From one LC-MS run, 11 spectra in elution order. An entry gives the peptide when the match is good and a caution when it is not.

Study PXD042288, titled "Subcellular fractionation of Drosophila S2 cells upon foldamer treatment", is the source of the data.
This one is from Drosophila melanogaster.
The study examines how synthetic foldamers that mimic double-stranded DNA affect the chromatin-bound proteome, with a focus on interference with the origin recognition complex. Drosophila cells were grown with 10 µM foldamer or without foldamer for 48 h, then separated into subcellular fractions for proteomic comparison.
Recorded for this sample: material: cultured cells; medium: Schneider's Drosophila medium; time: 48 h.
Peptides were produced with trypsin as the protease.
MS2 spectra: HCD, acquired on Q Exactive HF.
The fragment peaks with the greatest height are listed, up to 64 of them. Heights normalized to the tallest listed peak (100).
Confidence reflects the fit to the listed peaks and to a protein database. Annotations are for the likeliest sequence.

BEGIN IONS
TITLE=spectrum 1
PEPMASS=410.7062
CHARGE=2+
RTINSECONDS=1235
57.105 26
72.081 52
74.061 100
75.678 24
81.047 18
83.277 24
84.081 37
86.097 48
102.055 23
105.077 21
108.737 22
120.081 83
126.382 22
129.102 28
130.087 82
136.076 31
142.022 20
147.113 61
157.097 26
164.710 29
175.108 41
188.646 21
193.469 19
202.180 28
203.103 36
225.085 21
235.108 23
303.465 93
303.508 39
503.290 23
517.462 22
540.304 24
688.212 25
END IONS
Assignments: y1 +K 147.113, y4 +ENL 503.290, b2 +TT 203.103, y1-18 129.102, y1-17 130.087, a1 74.061, a2 175.108, imm(K-17) 84.081, imm(L/I) 86.097, imm(E) 102.055
Likeliest peptide: TTDENLK
How sure: 0.30

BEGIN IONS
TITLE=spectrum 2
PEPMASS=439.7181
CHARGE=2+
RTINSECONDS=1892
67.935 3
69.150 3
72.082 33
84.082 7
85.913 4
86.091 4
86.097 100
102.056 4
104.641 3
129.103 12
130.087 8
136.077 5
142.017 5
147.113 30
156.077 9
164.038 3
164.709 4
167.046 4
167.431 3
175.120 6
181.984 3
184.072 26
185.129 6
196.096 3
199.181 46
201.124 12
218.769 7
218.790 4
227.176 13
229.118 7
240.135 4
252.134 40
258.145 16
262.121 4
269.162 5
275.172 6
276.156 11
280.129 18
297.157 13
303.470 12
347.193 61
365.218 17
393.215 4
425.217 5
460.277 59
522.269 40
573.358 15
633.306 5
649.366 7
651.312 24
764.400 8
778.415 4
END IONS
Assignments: y1 +K 147.113, y3 +M(ox)V 393.215, y4 +E 522.269, y5 +E 651.312, y6 +L 764.400, y1-18 129.103, y1-17 130.087, y5-18 633.306, imm(V) 72.082, imm(K-17) 84.082, imm(L/I) 86.097, imm(E) 102.056
Likeliest peptide: NLEEM(ox)VK
How sure: 0.85
Theoretical neutral mass: 877.4215 Da | Precursor mass error: +0.1 ppm | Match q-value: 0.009

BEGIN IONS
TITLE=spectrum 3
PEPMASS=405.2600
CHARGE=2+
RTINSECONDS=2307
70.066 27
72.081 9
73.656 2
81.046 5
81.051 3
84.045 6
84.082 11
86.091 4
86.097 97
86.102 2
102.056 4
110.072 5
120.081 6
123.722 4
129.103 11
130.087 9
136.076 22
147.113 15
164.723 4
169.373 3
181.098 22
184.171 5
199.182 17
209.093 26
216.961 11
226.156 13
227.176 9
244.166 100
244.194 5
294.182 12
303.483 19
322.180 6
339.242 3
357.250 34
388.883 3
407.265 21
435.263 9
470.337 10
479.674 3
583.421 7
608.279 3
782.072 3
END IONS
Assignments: y1 +K 147.113, y2 +P 244.166, y3 +I 357.250, y4 +I 470.337, y5 +I 583.421, y1-18 129.103, y1-17 130.087, y2-18 226.156, y3-18 339.242, b2-18 209.093, b3-18 322.180, b4-18 435.263, a1 102.056, int. II-28 199.182, int. II 227.176, imm(P) 70.066, imm(E-18) 84.045, imm(K-17) 84.082, imm(L/I) 86.097
Likeliest peptide: EPIIIPK
How sure: 0.95
Theoretical neutral mass: 808.5058 Da | Precursor mass error: -0.5 ppm | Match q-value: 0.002

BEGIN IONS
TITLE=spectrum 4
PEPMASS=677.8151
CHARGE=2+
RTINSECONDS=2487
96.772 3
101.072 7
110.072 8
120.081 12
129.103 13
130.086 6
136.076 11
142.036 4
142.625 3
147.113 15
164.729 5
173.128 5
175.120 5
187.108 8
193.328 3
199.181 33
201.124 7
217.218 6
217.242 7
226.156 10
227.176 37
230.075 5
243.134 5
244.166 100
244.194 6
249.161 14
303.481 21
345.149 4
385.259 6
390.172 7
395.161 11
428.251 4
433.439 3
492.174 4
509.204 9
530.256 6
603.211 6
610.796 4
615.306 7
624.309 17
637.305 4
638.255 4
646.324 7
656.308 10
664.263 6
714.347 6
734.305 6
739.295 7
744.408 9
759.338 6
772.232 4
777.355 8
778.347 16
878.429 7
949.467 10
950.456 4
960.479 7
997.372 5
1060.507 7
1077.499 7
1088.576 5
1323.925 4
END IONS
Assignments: none made
Likeliest peptide: unidentified

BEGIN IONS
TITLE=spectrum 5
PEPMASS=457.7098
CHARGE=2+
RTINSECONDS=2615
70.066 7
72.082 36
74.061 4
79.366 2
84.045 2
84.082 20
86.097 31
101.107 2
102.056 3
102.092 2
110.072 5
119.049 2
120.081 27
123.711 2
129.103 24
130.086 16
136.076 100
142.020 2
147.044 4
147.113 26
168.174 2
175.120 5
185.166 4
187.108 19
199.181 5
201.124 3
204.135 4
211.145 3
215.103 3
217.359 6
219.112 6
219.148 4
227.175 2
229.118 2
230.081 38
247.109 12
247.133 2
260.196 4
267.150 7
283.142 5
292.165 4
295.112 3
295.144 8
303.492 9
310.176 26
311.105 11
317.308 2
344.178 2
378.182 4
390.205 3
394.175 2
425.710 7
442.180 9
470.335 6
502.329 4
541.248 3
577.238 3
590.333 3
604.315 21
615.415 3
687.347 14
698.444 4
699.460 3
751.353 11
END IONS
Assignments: none made
Likeliest peptide: not identified

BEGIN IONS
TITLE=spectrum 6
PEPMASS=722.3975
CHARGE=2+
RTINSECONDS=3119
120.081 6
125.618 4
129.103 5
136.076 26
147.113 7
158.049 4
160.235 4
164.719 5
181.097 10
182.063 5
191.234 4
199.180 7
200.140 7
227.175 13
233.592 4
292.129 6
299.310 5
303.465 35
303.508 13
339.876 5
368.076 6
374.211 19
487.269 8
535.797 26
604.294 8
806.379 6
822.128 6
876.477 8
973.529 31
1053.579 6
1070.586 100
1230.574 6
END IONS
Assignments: y8 876.477, y9 +P 973.529, y9^2+ 487.269, y10 +P 1070.586, y10^2+ 535.797, b2 +II 227.175, b3 +M(ox) 374.211, a2 199.180
Likeliest peptide: IIM(ox)PPSALDTLTR
How sure: 0.80

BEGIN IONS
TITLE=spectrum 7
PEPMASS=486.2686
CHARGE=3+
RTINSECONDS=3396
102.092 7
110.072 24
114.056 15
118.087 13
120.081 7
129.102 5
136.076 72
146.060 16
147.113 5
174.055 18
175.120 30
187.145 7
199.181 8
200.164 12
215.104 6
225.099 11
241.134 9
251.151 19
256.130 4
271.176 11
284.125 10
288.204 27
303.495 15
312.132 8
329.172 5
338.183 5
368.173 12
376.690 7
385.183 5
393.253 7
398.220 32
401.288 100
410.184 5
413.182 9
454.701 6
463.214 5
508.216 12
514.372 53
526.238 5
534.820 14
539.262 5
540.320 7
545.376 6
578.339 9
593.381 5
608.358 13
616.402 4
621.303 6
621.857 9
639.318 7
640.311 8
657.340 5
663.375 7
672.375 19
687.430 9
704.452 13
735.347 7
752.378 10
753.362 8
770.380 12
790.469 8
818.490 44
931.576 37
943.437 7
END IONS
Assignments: none made
Likeliest peptide: no peptide assigned

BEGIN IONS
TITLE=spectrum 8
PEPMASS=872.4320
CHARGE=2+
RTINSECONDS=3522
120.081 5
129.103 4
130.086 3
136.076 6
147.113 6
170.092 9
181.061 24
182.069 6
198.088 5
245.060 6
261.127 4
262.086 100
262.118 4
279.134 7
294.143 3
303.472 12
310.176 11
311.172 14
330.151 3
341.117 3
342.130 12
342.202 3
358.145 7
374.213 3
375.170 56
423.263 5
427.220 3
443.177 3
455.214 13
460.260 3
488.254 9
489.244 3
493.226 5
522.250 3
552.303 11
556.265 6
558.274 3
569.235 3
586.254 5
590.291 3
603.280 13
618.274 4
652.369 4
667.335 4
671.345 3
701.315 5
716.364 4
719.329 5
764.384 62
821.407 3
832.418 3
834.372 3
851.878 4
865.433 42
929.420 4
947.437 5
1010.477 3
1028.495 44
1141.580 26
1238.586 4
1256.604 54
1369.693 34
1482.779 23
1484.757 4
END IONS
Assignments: none made
Likeliest peptide: unknown

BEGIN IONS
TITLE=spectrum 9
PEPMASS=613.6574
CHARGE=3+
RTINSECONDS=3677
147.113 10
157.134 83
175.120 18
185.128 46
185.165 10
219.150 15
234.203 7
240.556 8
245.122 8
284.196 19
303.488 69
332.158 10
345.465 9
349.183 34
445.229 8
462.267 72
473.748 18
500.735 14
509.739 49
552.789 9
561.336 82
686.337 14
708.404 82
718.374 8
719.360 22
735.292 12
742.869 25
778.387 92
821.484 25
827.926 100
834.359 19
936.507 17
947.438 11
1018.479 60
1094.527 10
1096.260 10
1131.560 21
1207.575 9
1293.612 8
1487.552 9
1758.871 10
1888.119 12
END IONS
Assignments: none made
Likeliest peptide: unidentified

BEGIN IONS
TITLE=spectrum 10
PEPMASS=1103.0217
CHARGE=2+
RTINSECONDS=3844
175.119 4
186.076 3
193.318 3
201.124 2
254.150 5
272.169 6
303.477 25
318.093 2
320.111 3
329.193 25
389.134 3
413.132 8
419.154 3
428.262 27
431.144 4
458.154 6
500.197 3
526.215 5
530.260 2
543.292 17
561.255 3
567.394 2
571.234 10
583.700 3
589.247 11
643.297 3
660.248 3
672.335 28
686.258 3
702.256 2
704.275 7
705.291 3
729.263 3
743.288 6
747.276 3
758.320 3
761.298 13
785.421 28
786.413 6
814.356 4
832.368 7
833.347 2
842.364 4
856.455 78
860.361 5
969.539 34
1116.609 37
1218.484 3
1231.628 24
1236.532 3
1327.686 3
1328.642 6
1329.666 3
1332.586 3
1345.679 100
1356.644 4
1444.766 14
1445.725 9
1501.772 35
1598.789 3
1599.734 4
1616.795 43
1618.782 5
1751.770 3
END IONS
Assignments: none made
Likeliest peptide: no peptide assigned

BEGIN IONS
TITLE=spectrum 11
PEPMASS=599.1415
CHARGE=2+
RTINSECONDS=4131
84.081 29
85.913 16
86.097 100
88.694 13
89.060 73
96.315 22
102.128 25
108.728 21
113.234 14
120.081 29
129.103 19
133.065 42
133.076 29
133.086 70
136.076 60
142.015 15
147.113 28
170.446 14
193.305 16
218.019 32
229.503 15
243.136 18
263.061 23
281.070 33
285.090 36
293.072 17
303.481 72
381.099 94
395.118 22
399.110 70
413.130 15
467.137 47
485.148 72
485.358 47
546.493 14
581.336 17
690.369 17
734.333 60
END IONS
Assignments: none made
Likeliest peptide: none found